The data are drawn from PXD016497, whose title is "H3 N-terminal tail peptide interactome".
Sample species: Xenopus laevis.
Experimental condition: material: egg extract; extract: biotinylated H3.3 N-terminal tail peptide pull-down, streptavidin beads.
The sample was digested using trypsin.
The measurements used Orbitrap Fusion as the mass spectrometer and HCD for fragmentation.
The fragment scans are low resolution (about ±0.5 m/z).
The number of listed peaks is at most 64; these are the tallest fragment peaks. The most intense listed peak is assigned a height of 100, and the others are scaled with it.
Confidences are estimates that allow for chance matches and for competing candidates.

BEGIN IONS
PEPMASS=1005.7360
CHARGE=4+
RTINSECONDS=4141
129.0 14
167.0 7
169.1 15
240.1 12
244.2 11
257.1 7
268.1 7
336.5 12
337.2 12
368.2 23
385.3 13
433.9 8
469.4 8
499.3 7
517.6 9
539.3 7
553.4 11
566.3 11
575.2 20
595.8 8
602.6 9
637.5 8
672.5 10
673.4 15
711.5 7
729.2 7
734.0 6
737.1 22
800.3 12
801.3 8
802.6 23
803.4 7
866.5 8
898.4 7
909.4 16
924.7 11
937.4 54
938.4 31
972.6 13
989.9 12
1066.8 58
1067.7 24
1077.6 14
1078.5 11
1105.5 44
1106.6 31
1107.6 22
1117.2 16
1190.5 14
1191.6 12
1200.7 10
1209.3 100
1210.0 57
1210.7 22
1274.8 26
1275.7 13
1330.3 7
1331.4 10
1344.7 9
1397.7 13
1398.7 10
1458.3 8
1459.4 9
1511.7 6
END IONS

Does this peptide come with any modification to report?
No, none to report.

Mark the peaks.
- 566.3: y4
- 729.2: y5
- 800.3: y6
- 1397.7: y11
- 1511.7: y12
- 1066.8: y18++
- 1209.3: y21++
- 1274.8: y22++
- 1458.3: y26++
- 972.6: y26+++
- 575.2: b5
- 672.5: b6
- 336.5: b6++
- 385.3: b7++
- 866.5: b8
- 433.9: b8++
- 937.4: b9
- 469.4: b9++
- 1105.5: b11
- 553.4: b11++
- 637.5: b13++
- 1344.7: b14
- 737.1: b15++
- 802.6: b16++
- 1190.5: b34+++
- 129.0: a1
- 909.4: a9
- 1077.6: a11
- 1117.2: y19++ or y31+++
- 801.3: y6 M+1
- 938.4: b9 M+1
- 1106.6: b11 M+1
- 1398.7: y11 M+1

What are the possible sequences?
RPSYAPPPAPAPAAQMPSTPGFVGYNPYSHLAYNNYR
Probability correct: 0.98

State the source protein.
SWI/SNF-related matrix-associated actin-dependent regulator of chromatin subfamily E member 1 (smarce1.S, A0A8J0TYM2), residues 4 to 40; number of other genes with the same peptide: 1.

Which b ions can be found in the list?
b5, b6, b7, b8, b9, b11, b13, b14, b15, b16 and b34.

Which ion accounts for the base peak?
At m/z 1209.3 the ion is y21++, which denotes the last 21 residues (PSTPGFVGYNPYSHLAYNNYR), charge 2+.

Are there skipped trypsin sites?
No, none.